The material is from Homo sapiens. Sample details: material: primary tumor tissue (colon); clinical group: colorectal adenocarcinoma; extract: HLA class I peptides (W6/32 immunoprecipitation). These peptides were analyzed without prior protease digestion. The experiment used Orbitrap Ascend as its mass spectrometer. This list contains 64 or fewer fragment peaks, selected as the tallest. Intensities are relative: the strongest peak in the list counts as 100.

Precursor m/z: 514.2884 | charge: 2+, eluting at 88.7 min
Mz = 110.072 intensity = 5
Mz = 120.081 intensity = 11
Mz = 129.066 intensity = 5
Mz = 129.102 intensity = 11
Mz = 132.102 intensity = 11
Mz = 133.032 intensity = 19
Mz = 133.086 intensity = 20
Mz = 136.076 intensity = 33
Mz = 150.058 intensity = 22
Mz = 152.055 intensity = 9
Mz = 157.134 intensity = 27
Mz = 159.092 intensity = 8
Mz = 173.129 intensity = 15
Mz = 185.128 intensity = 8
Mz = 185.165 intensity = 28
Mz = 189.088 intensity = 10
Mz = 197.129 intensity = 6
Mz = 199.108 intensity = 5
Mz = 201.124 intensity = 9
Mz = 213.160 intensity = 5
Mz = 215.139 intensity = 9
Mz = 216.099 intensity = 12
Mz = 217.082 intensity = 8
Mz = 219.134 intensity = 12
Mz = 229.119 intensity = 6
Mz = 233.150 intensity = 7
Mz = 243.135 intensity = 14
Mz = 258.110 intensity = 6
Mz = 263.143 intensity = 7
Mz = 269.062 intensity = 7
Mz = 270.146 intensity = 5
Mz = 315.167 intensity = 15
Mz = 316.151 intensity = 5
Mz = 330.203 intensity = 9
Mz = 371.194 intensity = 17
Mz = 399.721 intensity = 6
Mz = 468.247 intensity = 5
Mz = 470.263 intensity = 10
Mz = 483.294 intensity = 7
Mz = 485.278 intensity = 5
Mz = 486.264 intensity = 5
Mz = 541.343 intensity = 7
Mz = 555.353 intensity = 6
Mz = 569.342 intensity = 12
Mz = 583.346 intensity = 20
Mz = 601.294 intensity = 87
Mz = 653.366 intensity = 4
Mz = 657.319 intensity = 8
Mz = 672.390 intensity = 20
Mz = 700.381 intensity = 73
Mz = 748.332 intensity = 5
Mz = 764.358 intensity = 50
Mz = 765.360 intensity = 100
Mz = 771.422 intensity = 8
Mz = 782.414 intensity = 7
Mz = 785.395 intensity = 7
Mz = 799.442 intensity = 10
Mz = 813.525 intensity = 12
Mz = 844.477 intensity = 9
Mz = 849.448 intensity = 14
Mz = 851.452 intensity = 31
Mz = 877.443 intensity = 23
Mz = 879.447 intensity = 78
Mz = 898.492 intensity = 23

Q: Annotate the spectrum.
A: y(1) +L (132.102), y(2) +S (219.134), b(2) +QE (258.110), b(3) +L (371.194), b(4) +V (470.263), b(5) +L (583.346), y(2)-H2O (201.124), b(8)-NH3 (879.447), a(5) (555.353)

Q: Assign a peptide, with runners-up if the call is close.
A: QELVLEPSL, high, 85% or something else, very low, 15%

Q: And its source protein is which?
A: NBPF family member NBPF4 (NBPF4, Q96M43), residues 553 to 561 (other genes whose proteins hold it: 1).

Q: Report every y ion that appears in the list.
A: y1 and y2.

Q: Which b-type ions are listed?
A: b2, b3, b4 and b5.